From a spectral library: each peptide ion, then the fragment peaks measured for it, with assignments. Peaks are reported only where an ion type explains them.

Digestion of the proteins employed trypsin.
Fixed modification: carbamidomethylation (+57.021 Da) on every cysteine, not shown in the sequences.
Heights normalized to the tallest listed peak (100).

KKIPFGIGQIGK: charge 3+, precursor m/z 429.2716
- 120.081 ; intensité 100 = imm F
- 129.102 ; intensité 49 = b2^2
- 130.086 ; intensité 13 = y1-NH3
- 147.112 ; intensité 23 = y1
- 186.123 ; intensité 5 = y2-H2O
- 204.134 ; intensité 18 = y2
- 299.170 ; intensité 4 = internal IGQ
- 308.195 ; intensité 4 = y6^2
- 317.218 ; intensité 15 = y3
- 458.765 ; intensité 4 = y9^2
- 502.297 ; intensité 49 = y5
- 615.385 ; intensité 8 = y6
- 654.391 ; intensité 5 = b6-NH3
- 671.423 ; intensité 7 = b6
- 672.404 ; intensité 27 = y7
Probability correct: 99%

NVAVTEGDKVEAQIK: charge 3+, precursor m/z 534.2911
- 129.102 ; intensité 27 = y1-H2O
- 130.086 ; intensité 10 = y1-NH3
- 143.118 ; intensité 21 = internal VA-CO
- 147.113 ; intensité 20 = y1
- 171.113 ; intensité 17 = internal VA
- 173.129 ; intensité 5 = internal VT-CO
- 186.124 ; intensité 100 = a2
- 201.123 ; intensité 6 = internal VT
- 214.119 ; intensité 26 = b2
- 231.096 ; intensité 4 = internal TE
- 254.150 ; intensité 3 = internal AVT-H2O
- 260.196 ; intensité 10 = y2
- 272.160 ; intensité 6 = internal AVT
- 285.156 ; intensité 9 = b3
- 459.295 ; intensité 7 = y4
- 494.279 ; intensité 7 = y9^2
- 549.793 ; intensité 5 = y10-H2O^2
- 558.798 ; intensité 7 = y10^2
- 588.335 ; intensité 8 = y5
- 600.312 ; intensité 4 = y11-H2O^2
- 609.323 ; intensité 39 = y11^2
- 658.856 ; intensité 18 = y12^2
- 685.372 ; intensité 4 = y13-H2O^2
- 687.406 ; intensité 8 = y6
- 694.375 ; intensité 59 = y13^2
- 815.502 ; intensité 6 = y7
- 896.439 ; intensité 6 = b9-H2O
- 987.548 ; intensité 10 = y9
- 1217.632 ; intensité 7 = y11
Probability correct: 99%